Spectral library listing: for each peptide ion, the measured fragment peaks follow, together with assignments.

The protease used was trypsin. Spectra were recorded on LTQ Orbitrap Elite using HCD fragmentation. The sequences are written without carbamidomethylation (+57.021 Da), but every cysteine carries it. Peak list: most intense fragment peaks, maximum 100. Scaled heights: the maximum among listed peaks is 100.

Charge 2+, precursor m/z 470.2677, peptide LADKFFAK
120.081: 5% immonium F
129.102: 15% y1-H2O
130.087: 7% y1-NH3
136.076: 4%
140.144: 2%
143.119: 2%
147.113: 10% y1
157.134: 17% a2
171.112: 2%
173.129: 9%
175.119: 27%
185.129: 8% b2
185.165: 8%
186.125: 2%
195.087: 1%
201.124: 15% y2-NH3
213.161: 4%
218.151: 4% y2
226.119: 2%
242.983: 2%
244.130: 2%
244.167: 3%
255.144: 8%
255.663: 2%
264.175: 18%
272.172: 4%
282.181: 1%
295.147: 2%
296.197: 27%
300.194: 3%
313.709: 7%
314.208: 13%
315.171: 2%
320.696: 3% y5++
353.229: 5%
365.217: 5% y3
370.251: 8%
371.240: 6%
376.891: 5%
378.209: 5% y6++
385.285: 2%
391.202: 2%
393.668: 1%
400.686: 2%
403.168: 2%
403.664: 2%
408.670: 6%
409.668: 2%
413.276: 2%
413.715: 3%
413.780: 12%
414.274: 4%
414.729: 2%
418.155: 2%
424.677: 3%
429.683: 4%
433.176: 2%
433.678: 3%
438.687: 8%
439.685: 7%
444.228: 2%
448.683: 2%
449.193: 1%
452.702: 2%
460.700: 2%
461.306: 8%
461.705: 3%
462.232: 2% int. ADKF
467.312: 2%
472.288: 100%
485.325: 2%
494.276: 2% y4-H2O
509.334: 2%
510.316: 20%
512.287: 7% y4
527.342: 47%
575.318: 2% b5
598.265: 2%
609.292: 2%
609.409: 5%
626.411: 10%
640.378: 7% y5
680.350: 4%
696.375: 4%
722.484: 3%
726.297: 1%
727.314: 5%
729.396: 3%
737.391: 1% y6-H2O
739.510: 3%
745.448: 1%
755.411: 20% y6
765.504: 5%
783.510: 6%
793.424: 2% b7
794.444: 2%
808.446: 2% y7-H2O
809.502: 6%
826.439: 20% y7
840.399: 3%
Assignment confidence: confident

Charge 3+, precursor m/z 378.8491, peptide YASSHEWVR
120.053: 1%
120.081: 31%
122.275: 1%
126.091: 2%
126.326: 1%
127.051: 2%
127.087: 2%
129.066: 2%
129.103: 9%
130.086: 3%
131.082: 4% int. AS-CO
136.076: 100% immonium Y
140.144: 3%
145.290: 1%
147.044: 7%
147.077: 2% int. SS-CO
147.113: 6%
158.093: 3% y1-NH3
159.077: 2% int. AS
159.092: 2% immonium W
162.093: 1%
166.061: 1%
167.094: 2%
170.061: 2%
172.072: 2%
175.070: 2% int. SS
175.119: 14% y1
179.092: 1%
197.104: 2% int. SH-CO
202.085: 1%
207.113: 15% a2
213.133: 2%
217.097: 2% b2-H2O
218.150: 1%
225.099: 4% int. SH
228.097: 1%
235.109: 3% b2
235.143: 1%
241.645: 2%
243.895: 21%
261.905: 16%
266.160: 2%
267.110: 2% int. HE
274.188: 4% y2
276.168: 1%
279.917: 4%
284.931: 4%
285.136: 2%
290.115: 2%
294.182: 4%
312.133: 2% int. SSH
315.181: 4%
334.214: 1%
337.881: 1%
345.680: 2%
355.175: 3% y5-NH3++
355.892: 8%
361.661: 2%
362.210: 5%
363.689: 33% y5++
368.174: 2%
369.683: 2%
370.169: 2%
370.663: 4%
398.200: 4% y6-H2O++
407.205: 14% y6++
409.219: 2%
425.266: 2%
433.207: 4%
441.176: 2% int. SSHE
441.714: 2% y7-H2O++
446.706: 3%
450.721: 21% y7++
455.714: 3%
460.269: 16% y3
472.289: 7%
477.235: 5% y8-H2O++
482.286: 8%
486.238: 26% y8++
494.092: 1%
495.258: 4%
509.275: 2%
512.209: 2%
531.290: 3%
571.300: 2% y4-H2O
586.289: 3%
589.310: 28% y4
592.273: 6%
608.343: 1%
609.303: 6%
629.358: 5%
630.352: 2%
644.363: 2%
683.303: 2%
726.367: 11% y5
813.398: 6% y6
900.441: 3% y7
Assignment confidence: confident